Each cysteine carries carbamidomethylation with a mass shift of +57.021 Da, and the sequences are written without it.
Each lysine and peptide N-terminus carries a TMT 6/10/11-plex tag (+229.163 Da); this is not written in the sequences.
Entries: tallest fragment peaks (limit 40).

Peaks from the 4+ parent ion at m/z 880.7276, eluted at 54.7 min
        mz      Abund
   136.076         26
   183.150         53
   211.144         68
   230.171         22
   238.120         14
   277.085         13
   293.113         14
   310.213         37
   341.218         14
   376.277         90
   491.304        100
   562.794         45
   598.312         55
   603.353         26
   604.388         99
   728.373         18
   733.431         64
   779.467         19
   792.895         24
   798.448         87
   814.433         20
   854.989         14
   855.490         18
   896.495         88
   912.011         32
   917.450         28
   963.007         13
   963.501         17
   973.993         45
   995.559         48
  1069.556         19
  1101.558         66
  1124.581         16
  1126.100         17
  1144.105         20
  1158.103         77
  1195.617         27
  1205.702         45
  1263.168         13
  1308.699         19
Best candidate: none found

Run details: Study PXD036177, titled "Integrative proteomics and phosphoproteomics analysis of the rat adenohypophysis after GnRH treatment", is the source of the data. The sample derives from Rattus norvegicus. Sample details: material: adenohypophysis; multiplexed conditions: negative control and GnRH (gonadorelin) treated. Digest: trypsin. Instrument = Q Exactive HF; fragmentation = HCD.